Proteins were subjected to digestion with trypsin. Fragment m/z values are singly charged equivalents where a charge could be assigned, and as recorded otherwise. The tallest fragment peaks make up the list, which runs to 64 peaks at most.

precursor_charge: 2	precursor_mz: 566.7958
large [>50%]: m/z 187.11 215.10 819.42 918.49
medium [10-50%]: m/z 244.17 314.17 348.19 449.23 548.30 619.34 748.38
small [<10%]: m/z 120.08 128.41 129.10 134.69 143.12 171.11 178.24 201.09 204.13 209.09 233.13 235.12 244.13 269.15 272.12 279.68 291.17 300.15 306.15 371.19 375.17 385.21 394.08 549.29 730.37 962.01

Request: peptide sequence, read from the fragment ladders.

Precursor record: m/z 566.7958 | charge 2+ | neutral mass 1131.577 Da.

y ions: C-terminus first, starting mass water plus a proton (19.018):
y2 204.13: +185.11 = a gap that fits G + K (order open)
y3 291.17: +87.04 = S
y4 348.19: +57.02 = G
y5 449.23: +101.04 = T
y6 548.30: +99.07 = V
y7 619.34: +71.04 = A
y8 748.38: +129.04 = E
y9 819.42: +71.04 = A
y10 918.49: +99.07 = V
Delta (MH+ - last y): 214.09 = a gap that fits D + V (order open)

Stepping through the b ions from the N-terminus, beginning from a proton (1.007):
b2 215.10: +214.09 = a gap that fits D + V (order open)
b3 314.17: +99.07 = V
b4 385.21: +71.04 = A

Sequence with mass gaps: [214.09 Da]VAEAVTGS[185.11 Da].

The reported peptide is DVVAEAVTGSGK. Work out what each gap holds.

Gap 214.09 -> DV (214.095)
Gap 185.11 -> GK (185.116)
Whole peptide: calculated 1131.577 Da, measured 1131.577.

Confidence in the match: 99%
Labelled peaks:
m/z 204.13: y2
m/z 291.17: y3
m/z 348.19: y4
m/z 449.23: y5
m/z 548.30: y6
m/z 619.34: y7
m/z 748.38: y8
m/z 819.42: y9
m/z 918.49: y10
m/z 215.10: b2
m/z 314.17: b3
m/z 385.21: b4
m/z 129.10: y1-H2O
m/z 730.37: y8-H2O
m/z 187.11: a2
m/z 143.12: int(VA-CO)
m/z 171.11: int(VA)
m/z 201.09: int(AE)
m/z 272.12: int(AEA)
m/z 300.15: int(VAE)
m/z 371.19: int(VAEA)